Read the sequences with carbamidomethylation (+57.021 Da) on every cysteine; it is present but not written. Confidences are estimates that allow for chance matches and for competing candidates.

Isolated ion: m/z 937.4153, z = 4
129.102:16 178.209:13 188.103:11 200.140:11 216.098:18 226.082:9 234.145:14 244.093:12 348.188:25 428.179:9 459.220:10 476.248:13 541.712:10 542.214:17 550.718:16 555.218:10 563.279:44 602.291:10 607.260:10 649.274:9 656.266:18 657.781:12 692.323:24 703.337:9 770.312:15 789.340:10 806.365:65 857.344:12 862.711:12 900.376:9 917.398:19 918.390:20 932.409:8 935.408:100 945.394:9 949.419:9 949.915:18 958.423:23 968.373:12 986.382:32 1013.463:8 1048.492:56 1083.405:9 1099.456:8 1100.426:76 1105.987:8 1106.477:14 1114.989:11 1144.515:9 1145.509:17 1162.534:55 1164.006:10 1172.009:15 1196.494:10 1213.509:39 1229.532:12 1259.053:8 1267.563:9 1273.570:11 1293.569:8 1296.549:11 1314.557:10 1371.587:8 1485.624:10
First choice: NTSN[+0.9840]HTNSENLTGNSTKNPSENNQNLENESQNSK (0.85); alternatively N[+0.9840]TSNHTNSENLTGNSTKNPSENNQNLENESQNSK (0.10)
Share of listed intensity explained: 89% | Bond coverage: 23 of 33
Ions assigned (first sequence): 129.102 is y1-H2O; 188.103 is a2; 216.098 is b2; 226.082 is EN-H2O internal; 234.145 is y2; 244.093 is EN internal; 348.188 is y3; 428.179 is NPSE internal; 459.220 is y4-NH3; 476.248 is y4; 541.712 is b10-H2O^2+; 542.214 is PSENN internal; 550.718 is b10^2+; 555.218 is b5; 563.279 is y5; 607.260 is b11^2+; 649.274 is b12-NH3^2+; 656.266 is b6; 657.781 is b12^2+; 692.323 is y6; 770.312 is b7; 789.340 is y7-NH3; 806.365 is y7; 857.344 is b8; 917.398 is y8-H2O; 918.390 is y8-NH3; 935.408 is y8; 949.419 is b18-H2O^2+; 949.915 is b18-NH3^2+; 958.423 is b18^2+; 968.373 is b9-H2O; 986.382 is b9; 1048.492 is y9; 1083.405 is b10-NH3; 1100.426 is b10; 1105.987 is b21-H2O^2+; 1106.477 is b21-NH3^2+; 1114.989 is b21^2+; 1144.515 is y10-H2O; 1145.509 is y10-NH3; 1162.534 is y10; 1172.009 is b22^2+; 1196.494 is b11-NH3; 1213.509 is b11; 1259.053 is y23-NH3^2+; 1267.563 is y23^2+; 1273.570 is y11-NH3; 1296.549 is b12-H2O; 1314.557 is b12; 1371.587 is b13; 1485.624 is b14

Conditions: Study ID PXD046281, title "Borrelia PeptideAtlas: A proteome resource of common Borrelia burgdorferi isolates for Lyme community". The sample material stems from Borreliella burgdorferi. Sample conditions: run type: fraction series; strain: B31-5A4; extract: total proteome, high pH reversed-phase fractionation; fraction: fraction 7.